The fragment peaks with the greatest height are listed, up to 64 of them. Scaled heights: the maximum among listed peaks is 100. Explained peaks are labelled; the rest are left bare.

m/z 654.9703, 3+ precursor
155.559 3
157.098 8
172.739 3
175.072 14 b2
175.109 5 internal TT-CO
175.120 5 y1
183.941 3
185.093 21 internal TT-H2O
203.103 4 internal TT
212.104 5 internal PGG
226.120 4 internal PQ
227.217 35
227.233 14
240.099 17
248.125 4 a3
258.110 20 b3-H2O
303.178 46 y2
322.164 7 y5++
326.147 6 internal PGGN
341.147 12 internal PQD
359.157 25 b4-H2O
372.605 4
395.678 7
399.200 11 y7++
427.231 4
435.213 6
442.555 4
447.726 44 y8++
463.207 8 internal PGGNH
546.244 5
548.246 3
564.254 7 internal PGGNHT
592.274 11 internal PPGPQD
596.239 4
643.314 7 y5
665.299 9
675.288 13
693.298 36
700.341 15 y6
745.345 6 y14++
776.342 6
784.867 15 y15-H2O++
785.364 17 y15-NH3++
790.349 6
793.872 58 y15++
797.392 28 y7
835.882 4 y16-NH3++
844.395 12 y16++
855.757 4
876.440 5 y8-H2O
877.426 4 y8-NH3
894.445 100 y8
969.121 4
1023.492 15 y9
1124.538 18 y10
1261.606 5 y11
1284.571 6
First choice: SSTTPGGNHTEPPGPQDQR [secure, 99%]
Calculated mass: 1961.8827 Da; Matched intensity: 74%; Bonds covered: 13 of 18; Protein match: Chromodomain-helicase-DNA-binding protein 7 (chd7, F1QGL1); Residues: 521-539; Organism: Danio rerio

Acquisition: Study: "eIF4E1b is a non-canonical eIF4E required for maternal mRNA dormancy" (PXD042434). Sample species: Danio rerio. The digestion used trypsin. How were the ions fragmented? By HCD.